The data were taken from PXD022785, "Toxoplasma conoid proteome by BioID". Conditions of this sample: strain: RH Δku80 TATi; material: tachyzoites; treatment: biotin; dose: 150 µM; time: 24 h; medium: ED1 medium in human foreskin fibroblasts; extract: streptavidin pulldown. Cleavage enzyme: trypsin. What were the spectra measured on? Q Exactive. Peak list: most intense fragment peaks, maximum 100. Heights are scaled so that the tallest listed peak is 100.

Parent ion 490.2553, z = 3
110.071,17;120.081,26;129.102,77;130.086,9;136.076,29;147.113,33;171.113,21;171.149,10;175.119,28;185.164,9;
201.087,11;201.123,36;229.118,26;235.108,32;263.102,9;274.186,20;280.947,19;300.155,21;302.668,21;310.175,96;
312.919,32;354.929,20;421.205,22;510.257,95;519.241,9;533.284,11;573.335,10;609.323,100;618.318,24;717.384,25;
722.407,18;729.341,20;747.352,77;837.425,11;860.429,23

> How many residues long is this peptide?
13 residues.

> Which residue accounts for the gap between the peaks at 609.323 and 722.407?
The observed gap, 113.084, agrees with the residue mass of leucine or isoleucine (L/I), 113.084.

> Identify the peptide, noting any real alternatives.
TSKDSLDIVAEYK
Estimated probability: 99%
Runners-up: n/a

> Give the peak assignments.
y1-H2O at 129.102 | y1-NH3 at 130.086 | Y immonium at 136.076 | y1 at 147.113 | int VA at 171.113 | int AE at 201.087 | int SL at 201.123 | int LD at 229.118 | b3-NH3 at 300.155 | y2 at 310.175 | y3-H2O at 421.205 | y4 at 510.257 | b5 at 519.241 | y5 at 609.323 | y6 at 722.407 | b7-H2O at 729.341 | b7 at 747.352 | y7 at 837.425 | b8 at 860.429

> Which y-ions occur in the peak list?
y1, y2, y4, y5, y6 and y7.

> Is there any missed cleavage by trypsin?
1 found, after K3.